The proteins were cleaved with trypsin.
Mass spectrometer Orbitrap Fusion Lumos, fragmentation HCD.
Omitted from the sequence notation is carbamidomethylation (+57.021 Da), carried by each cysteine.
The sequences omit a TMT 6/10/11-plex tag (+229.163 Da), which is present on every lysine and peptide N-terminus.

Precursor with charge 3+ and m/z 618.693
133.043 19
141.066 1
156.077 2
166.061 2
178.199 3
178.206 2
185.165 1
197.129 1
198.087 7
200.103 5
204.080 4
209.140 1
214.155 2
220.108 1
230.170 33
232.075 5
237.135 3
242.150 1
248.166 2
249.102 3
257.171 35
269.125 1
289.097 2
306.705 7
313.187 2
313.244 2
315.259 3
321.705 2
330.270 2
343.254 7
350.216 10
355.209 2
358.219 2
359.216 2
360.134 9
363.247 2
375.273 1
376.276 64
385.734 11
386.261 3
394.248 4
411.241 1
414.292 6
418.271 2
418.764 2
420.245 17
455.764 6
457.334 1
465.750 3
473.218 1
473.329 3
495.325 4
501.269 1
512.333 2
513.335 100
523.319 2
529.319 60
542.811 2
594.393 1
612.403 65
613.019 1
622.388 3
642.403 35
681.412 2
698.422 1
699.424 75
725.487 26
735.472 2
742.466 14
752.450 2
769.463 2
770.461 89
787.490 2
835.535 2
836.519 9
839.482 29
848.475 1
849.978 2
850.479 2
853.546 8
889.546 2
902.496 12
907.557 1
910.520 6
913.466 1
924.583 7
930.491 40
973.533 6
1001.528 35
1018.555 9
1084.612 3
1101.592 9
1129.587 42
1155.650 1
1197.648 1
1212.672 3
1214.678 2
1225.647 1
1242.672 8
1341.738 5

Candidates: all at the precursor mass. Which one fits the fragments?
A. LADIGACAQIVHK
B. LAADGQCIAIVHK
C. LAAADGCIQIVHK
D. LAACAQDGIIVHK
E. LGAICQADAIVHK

A. b and y ions that find a matching peak: 24 for A, 12 for B, 14 for C, 12 for D and 11 for E.

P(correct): 99%
Marked peaks: imm C(cam) (133.043), internal AQ (200.103), internal AC-CO (204.080), internal VH-CO (209.140), internal QI-CO (214.155), whole tag (230.170), internal AC (232.075), internal VH (237.135), internal QI (242.150), y2++ (257.171), internal GAC (289.097), y3++ (306.705), internal AQI (313.187), a1 (315.259), b1 (343.254), internal IVH (350.216), internal CAQ (360.134), y4++ (363.247), y1 (376.276), b2 (414.292), y5-NH3++ (418.764), internal CAQI (473.218), y2-H2O (495.325), y2 (513.335), b3 (529.319), y7++ (542.811), y3-H2O (594.393), y3 (612.403), p-NH3+++ (613.019), b4 (642.403), b5-H2O (681.412), b5 (699.424), y4 (725.487), a6 (742.466), b6-H2O (752.450), b6 (770.461), y5-NH3 (836.519), y5 (853.546), a7 (902.496), y6-NH3 (907.557), y6 (924.583), b7 (930.491), a8 (973.533), b8 (1001.528), y7 (1084.612), a9 (1101.592), b9 (1129.587), y8 (1155.650), y9 (1212.672), a10 (1214.678), b10-NH3 (1225.647), b10 (1242.672), b11 (1341.738)